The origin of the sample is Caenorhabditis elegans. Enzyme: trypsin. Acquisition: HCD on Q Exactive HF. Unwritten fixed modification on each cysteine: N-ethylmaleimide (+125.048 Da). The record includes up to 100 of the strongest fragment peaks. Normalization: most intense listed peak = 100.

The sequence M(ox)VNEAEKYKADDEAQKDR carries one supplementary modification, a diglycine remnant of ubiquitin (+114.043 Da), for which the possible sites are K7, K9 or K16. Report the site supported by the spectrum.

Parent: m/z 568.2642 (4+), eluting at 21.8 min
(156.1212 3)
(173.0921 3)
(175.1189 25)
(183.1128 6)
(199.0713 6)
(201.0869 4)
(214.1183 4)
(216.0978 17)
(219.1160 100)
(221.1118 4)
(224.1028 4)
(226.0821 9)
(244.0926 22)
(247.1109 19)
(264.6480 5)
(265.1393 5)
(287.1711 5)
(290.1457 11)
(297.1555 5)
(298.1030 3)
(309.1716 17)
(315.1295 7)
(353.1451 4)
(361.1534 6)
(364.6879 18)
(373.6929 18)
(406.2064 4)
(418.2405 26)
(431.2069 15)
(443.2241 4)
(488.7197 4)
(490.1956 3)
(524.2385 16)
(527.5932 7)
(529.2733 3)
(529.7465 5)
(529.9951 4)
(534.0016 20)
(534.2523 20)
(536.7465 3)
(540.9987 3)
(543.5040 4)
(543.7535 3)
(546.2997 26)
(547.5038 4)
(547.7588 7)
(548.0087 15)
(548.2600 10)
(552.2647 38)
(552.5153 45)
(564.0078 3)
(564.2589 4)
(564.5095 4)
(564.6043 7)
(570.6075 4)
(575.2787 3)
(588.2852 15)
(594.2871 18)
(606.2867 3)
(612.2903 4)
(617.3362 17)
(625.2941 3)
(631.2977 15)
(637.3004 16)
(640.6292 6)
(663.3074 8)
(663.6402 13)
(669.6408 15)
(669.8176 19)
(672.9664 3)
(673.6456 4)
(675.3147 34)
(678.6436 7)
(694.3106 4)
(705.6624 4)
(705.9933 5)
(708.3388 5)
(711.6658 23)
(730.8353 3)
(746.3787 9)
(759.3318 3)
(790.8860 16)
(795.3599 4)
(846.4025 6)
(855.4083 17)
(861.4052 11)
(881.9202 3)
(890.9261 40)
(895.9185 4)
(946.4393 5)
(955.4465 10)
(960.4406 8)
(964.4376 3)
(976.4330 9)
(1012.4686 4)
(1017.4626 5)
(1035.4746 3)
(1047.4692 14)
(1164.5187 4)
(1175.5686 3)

y10²⁺ at 588.2852, y11²⁺ at 669.8176 and y10 at 1175.5686 can be matched with the modification on K7, but not with it on K9. Evidence: y3 at 418.2405, y4 at 546.2997 and y11²⁺ at 669.8176. Fits K7. Does not fit K16. K7 bears the modification, and the peptide is M(ox)VNEAEK(gg)YKADDEAQKDR.

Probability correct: 99%
Peak assignments:
173.0921	int EA-CO
175.1189	y1
183.1128	b2-CH4SO
201.0869	int EA
214.1183	int VN
216.0978	int NE-CO
219.1160	a2
226.0821	int NE-H2O
244.0926	int NE
247.1109	b2
264.6480	y4-H2O²⁺
265.1393	y4-NH3²⁺
290.1457	y2
297.1555	b3-CH4SO
309.1716	y5²⁺
315.1295	int NEA
361.1534	b3
364.6879	y6-H2O²⁺
373.6929	y6²⁺
406.2064	int K(gg)Y
418.2405	y3
431.2069	y7²⁺
443.2241	int AEK(gg)
488.7197	y8²⁺
490.1956	b4
524.2385	y9²⁺
527.5932	y12³⁺
529.2733	y4-NH3
546.2997	y4
552.2647	prec-CH4SO⁴⁺
552.5153	prec-CH4SO⁴⁺ M+1
564.0078	prec-NH3⁴⁺
564.2589	prec-NH3⁴⁺ M+1
564.5095	prec-NH3⁴⁺ M+2
570.6075	y13³⁺
588.2852	y10²⁺
594.2871	y14³⁺
606.2867	int AEK(gg)Y
612.2903	b9²⁺
617.3362	y5
637.3004	y15³⁺
669.8176	y11²⁺
675.3147	y16³⁺
708.3388	y17³⁺
746.3787	y6
790.8860	y12²⁺
846.4025	y13-H2O²⁺
855.4083	y13²⁺
861.4052	y7
881.9202	y14-H2O²⁺
890.9261	y14²⁺
946.4393	y15-H2O²⁺
955.4465	y15²⁺
976.4330	y8
1012.4686	y16²⁺
1047.4692	y9
1175.5686	y10